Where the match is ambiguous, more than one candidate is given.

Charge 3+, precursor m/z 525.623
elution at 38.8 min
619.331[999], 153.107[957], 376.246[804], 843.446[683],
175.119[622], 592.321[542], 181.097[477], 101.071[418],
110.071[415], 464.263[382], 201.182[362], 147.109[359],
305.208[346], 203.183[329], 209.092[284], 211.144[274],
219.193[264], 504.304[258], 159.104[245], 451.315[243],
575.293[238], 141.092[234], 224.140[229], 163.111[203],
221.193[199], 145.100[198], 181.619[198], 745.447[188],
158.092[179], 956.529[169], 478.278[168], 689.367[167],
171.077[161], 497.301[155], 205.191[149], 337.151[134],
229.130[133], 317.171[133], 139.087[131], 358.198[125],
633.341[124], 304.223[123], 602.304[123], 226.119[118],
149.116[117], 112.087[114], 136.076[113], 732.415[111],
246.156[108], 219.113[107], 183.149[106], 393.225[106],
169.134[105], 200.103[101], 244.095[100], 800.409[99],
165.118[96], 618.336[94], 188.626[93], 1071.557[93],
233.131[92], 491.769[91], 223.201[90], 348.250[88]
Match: [iTRAQ8plex]-AQDLAT[Dehydrated]PQAFAR [90%]
Elemental formula: C63[13C]7H111N20[15N]O20
Share of listed intensity explained: 41%
Protein: NAD-dependent protein deacylase sirtuin-5, mitochondrial (SIRT5, G1DFS3)
Position in protein: 82-93
Organism: Capra hircus
Measured neutral mass: 1573.847 Da
Stretches of unproven order: A5-T6
Peak assignments: 101.071 imm Q, 112.087 imm R-NH3, 158.092 y1-NH3, 175.119 y1, 229.130 y2-NH3, 246.156 y2, 348.250 a1, 376.246 b1, 393.225 y3, 464.263 y4, 504.304 b2, 575.293 y5-NH3, 592.321 y5, 602.304 b3-NH3, 619.331 b3, 689.367 y6, 732.415 b4, 843.446 y8, 956.529 y9, 1071.557 y10

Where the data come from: This sample is of Capra hircus origin. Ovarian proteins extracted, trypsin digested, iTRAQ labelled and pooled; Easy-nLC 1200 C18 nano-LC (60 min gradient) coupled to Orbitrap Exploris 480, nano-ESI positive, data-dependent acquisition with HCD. Experimental condition: strain: Anhui white goat; material: ovary; itraq mix: prepubertal and pubertal ovaries. The proteins were cleaved with trypsin.